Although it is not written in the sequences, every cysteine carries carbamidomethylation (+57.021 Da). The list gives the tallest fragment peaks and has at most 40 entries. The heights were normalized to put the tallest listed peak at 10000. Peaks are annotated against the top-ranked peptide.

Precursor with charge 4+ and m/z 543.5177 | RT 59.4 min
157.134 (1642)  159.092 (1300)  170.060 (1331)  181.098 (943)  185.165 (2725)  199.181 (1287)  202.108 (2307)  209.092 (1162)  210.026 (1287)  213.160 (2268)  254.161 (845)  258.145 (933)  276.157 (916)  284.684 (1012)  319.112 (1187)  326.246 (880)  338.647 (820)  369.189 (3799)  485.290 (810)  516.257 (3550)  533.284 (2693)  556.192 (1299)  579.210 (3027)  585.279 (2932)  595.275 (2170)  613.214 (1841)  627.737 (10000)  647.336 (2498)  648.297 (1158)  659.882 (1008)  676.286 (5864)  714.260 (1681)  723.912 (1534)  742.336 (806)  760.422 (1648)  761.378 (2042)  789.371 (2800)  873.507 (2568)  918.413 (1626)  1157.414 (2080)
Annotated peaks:
- 276.157: y2 +EK
- 595.275: y5 +GFD
- 742.336: y6 +F
- 258.145: y2-H2O
- 159.092: Imm-W
Peptide call: WYKTPDDKPLNAFGFDEK - 0.60
Precursor neutral mass: 2170.042 Da

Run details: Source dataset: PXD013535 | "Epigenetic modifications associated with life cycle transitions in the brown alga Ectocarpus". The biological source of the sample is Ectocarpus siliculosus. Sample conditions: strain: Ec32; material: histones from isolated nuclei; extract: acid-extracted histones, SDS-PAGE gel band, protease digest. The sample was digested using trypsin. Which instrument and fragmentation? Q Exactive HF-X and HCD.